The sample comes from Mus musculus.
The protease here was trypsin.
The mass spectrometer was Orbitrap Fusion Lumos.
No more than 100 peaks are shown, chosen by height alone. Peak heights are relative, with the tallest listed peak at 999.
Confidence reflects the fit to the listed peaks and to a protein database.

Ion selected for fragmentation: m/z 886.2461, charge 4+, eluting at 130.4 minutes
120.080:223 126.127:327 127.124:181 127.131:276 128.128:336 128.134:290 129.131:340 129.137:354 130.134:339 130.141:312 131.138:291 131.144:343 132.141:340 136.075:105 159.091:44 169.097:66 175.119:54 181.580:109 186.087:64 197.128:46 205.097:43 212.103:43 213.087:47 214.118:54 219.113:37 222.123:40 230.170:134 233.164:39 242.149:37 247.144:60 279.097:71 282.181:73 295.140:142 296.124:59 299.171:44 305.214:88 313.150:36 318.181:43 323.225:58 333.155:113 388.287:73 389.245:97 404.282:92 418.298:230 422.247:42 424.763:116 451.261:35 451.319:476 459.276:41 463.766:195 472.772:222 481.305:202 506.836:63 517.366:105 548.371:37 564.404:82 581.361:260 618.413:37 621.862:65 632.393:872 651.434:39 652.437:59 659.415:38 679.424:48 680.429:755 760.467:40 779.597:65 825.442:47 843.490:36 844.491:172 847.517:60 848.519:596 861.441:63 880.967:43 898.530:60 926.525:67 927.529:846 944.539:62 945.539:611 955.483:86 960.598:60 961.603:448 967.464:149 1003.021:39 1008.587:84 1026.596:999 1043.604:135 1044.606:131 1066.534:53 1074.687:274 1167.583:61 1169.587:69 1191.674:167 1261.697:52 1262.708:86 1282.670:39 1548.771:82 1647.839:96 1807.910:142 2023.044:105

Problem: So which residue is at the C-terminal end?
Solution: Lysine, K.

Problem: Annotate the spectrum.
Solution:
- 451.319: y1
- 506.836: y3^2
- 621.862: y5^2
- 861.441: y9^2
- 955.483: y11^2
- 2023.044: y12
- 418.298: b1
- 581.361: b2
- 680.429: b3
- 848.519: b5
- 961.603: b6
- 1074.687: b7
- 1003.021: y12-H2O^2
- 1282.670: y17-NH3^2
- 652.437: a3
- 282.181: int. PAL
- 299.171: int. GQL
- 318.181: int. IFG
- 333.155: int. FGQ
- 120.080: immonium F
- 136.075: immonium Y
- 305.214: cleaved tag
- 126.127: reporter ion
- 127.124: reporter ion
- 127.131: reporter ion
- 128.128: reporter ion
- 128.134: reporter ion
- 129.131: reporter ion
- 129.137: reporter ion
- 130.134: reporter ion
- 130.141: reporter ion
- 131.138: reporter ion
- 131.144: reporter ion
- 132.141: reporter ion

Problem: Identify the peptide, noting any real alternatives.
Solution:
  (tmtpro)-IYVPALIFGQLLTSSNYDDDEK(tmtpro)K(tmtpro) (0.99)